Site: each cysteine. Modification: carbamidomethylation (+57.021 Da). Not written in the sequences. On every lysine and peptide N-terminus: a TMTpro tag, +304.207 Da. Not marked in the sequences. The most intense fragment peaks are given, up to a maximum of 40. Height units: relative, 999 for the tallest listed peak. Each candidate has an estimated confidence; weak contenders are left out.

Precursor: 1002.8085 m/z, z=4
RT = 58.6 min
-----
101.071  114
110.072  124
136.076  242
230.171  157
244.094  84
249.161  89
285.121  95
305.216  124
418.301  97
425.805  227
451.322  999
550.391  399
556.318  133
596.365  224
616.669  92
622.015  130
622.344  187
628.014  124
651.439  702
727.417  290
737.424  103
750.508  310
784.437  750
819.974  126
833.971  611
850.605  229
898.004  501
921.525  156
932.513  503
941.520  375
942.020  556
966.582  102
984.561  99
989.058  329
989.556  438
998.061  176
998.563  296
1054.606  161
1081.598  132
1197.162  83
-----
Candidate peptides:
1. LKPEDFDNVQSLLTNSIYLQDSEVTVK [firm, 99%]
Modified residues: only the fixed ones; Elemental formula: C161[13C]21H294N36[15N]6O57; Calculated mass: 4007.1925 Da; Mass error: +3.1 ppm; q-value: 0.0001; Source protein: Metallophosphoesterase MPPED2 (Mpped2, Q9CZJ0); Position in protein: 144-170; Species: Mus musculus; Residues whose order the peaks leave open: P3-D5, F6-D7, T14-D21, S22-E23
Peak assignments: 451.322 y1; 784.437 b8^2; 651.439 y3; 833.971 b9^2; 942.020 y14-18^2; 932.513 b11-18^2; 898.004 b10^2; 989.556 b12-17^2; 550.391 y2; 941.520 b11^2; 989.058 b12-18^2; 750.508 y4; 998.563 prec-17^4; 727.417 b7^2; 136.076 imm Y; 850.605 b2; 425.805 b2^2; 596.365 b5^2; 998.061 b12^2; 1054.606 b13^2; 305.216 tag ion; 101.071 imm Q; 966.582 y6; 418.301 b1; 244.094 internal QD; 1197.162 b16-17^2

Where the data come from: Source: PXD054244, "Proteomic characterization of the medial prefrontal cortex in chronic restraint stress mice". Sample organism: Mus musculus. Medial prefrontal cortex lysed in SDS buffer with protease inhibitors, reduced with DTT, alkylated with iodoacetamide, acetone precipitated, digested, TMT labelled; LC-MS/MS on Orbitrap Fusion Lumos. The digest was prepared with trypsin. Data were collected on Orbitrap Fusion Lumos.